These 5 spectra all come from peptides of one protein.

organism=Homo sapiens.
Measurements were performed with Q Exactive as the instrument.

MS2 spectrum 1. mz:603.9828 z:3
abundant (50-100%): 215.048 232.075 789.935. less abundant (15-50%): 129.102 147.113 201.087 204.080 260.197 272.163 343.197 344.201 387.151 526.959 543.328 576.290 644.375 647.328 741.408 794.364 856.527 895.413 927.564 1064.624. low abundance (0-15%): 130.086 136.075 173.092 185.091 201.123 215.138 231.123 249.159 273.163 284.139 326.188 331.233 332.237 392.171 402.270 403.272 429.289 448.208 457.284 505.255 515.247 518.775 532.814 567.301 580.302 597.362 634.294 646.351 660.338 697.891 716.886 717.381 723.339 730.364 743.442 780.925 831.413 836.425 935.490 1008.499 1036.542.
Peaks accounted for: 129.102 (y1-H2O) | 130.086 (y1-NH3) | 147.113 (y1) | 185.091 (PS internal) | 201.123 (VT internal) | 204.080 (a2) | 232.075 (b2) | 260.197 (y2) | 284.139 (PW internal) | 387.151 (PSSD internal) | 515.247 (PSSDK internal) | 526.959 (y14^3) | 532.814 (y9^2) | 543.328 (y4) | 580.302 (y15^3) | 644.375 (y5) | 697.891 (y12^2) | 741.408 (y13^2) | 743.442 (y6) | 780.925 (y14-H2O^2) | 789.935 (y14^2) | 856.527 (y7) | 927.564 (y8) | 1064.624 (y9)
ID: AC(cam)PSSDKHALVTPWLK, probability 99%

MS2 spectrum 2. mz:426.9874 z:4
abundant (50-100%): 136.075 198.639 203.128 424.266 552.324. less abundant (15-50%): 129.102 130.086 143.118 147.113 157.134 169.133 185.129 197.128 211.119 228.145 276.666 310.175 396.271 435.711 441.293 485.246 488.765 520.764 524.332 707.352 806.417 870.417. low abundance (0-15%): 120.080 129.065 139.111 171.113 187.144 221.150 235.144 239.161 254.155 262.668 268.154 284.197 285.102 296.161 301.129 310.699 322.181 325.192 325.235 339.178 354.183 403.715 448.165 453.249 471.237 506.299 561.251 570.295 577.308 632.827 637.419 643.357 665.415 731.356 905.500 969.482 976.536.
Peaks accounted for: 129.102 (y1-H2O) | 130.086 (y1-NH3) | 136.075 (immonium Y) | 143.118 (AV-CO internal) | 147.113 (y1) | 157.134 (IA-CO internal) | 169.133 (PV-CO internal) | 171.113 (AV internal) | 185.129 (IA internal) | 197.128 (PV internal) | 211.119 (b2-NH3) | 228.145 (b2) | 268.154 (b5-NH3^2) | 276.666 (b5^2) | 284.197 (IAV internal) | 285.102 (HM(ox) internal) | 301.129 (YH internal) | 310.175 (y2) | 322.181 (y5-CH4SO^2) | 325.192 (PVQ internal) | 354.183 (y5^2) | 396.271 (a4) | 403.715 (y6-CH4SO^2) | 424.266 (b4) | 435.711 (y6^2) | 448.165 (YHM(ox) internal) | 453.249 (y7-CH4SO^2) | 471.237 (AVYH internal) | 485.246 (y7^2) | 488.765 (y8-CH4SO^2) | 506.299 (y4-CH4SO) | 520.764 (y8^2) | 524.332 (a5) | 552.324 (b5) | 561.251 (YHM(ox)L internal) | 570.295 (y4) | 577.308 (y9^2) | 637.419 (a6) | 643.357 (y5-CH4SO) | 665.415 (b6) | 707.352 (y5) | 806.417 (y6-CH4SO) | 870.417 (y6) | 969.482 (y7) | 976.536 (y8-CH4SO)
ID: ARPVQIAVYHM(ox)LYK, probability 99%

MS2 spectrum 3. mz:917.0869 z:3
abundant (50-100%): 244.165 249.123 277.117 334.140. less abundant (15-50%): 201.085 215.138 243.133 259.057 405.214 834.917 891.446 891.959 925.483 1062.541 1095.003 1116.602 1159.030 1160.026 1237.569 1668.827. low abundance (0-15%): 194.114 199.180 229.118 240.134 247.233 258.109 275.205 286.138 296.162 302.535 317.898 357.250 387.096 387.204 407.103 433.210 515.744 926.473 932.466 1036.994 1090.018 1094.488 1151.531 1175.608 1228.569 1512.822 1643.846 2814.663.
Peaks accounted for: 229.118 (VE internal) | 244.165 (y2) | 249.123 (a2) | 277.117 (b2) | 286.138 (EGV internal) | 334.140 (b3) | 357.250 (y3) | 405.214 (a4) | 407.103 (DC(cam)M internal) | 433.210 (b4) | 834.917 (y14^2) | 891.446 (y15^2) | 891.959 (y15^2 13C) | 925.483 (y8) | 926.473 (y8 13C) | 1036.994 (y17^2) | 1062.541 (y9) | 1159.030 (y19^2) | 1175.608 (y10) | 1228.569 (y21-NH3^2) | 1668.827 (y14)
ID: FEGVEDC(cam)MIC(cam)FSVIHGFNYSLPK, probability 99%

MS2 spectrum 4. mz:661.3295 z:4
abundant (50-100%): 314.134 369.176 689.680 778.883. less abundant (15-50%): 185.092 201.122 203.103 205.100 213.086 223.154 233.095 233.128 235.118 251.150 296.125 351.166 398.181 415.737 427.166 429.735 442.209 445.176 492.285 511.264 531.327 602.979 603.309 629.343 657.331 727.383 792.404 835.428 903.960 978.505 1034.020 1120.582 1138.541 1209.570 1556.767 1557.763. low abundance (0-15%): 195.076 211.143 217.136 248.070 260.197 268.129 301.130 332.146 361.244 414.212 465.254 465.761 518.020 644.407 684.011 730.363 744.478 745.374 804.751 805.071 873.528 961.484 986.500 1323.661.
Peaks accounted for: 203.103 (a2) | 205.100 (TM-CO internal) | 211.143 (LP internal) | 213.086 (b2-H2O) | 223.154 (HI-CO internal) | 233.095 (TM internal) | 235.118 (PH internal) | 248.070 (C(cam)S internal) | 251.150 (HI internal) | 260.197 (y2) | 301.130 (YH internal) | 314.134 (b3-H2O) | 332.146 (b3) | 361.244 (y3) | 398.181 (PYH internal) | 414.212 (YHI internal) | 445.176 (b4-H2O) | 492.285 (y4) | 511.264 (LPYH internal) | 602.979 (y15^3) | 603.309 (y15^3 13C) | 629.343 (y5) | 657.331 (y16^3) | 689.680 (y17^3) | 727.383 (y18^3) | 730.363 (y12^2) | 745.374 (PYHIPH internal) | 778.883 (y13^2) | 792.404 (y6) | 835.428 (y14^2) | 903.960 (y15^2) | 961.484 (y8-NH3) | 978.505 (y8) | 1034.020 (y17^2) | 1138.541 (y9) | 1209.570 (y10) | 1556.767 (y13) | 1557.763 (y13 13C)
ID: ETTMLPYHIPHLAC(cam)SVYHMTLK, probability 99%

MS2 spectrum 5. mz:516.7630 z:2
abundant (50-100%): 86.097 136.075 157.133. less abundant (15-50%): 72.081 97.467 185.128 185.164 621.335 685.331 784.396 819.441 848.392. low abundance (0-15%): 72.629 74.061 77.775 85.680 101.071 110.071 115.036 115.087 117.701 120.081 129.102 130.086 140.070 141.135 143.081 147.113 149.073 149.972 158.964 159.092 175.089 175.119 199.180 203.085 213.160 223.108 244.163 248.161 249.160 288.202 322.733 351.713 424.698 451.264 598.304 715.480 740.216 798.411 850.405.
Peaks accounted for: 86.097 (immonium L/I) | 136.075 (immonium Y) | 157.133 (a2) | 175.119 (y1) | 185.128 (b2) | 288.202 (y2) | 424.698 (y6^2) | 451.264 (y3) | 598.304 (y4) | 621.335 (y5-CH4SO) | 685.331 (y5) | 784.396 (y6-CH4SO) | 848.392 (y6)
ID: ALYSM(ox)YLR, probability 99%

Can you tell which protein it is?
E3 ubiquitin-protein ligase listerin (LTN1, O94822).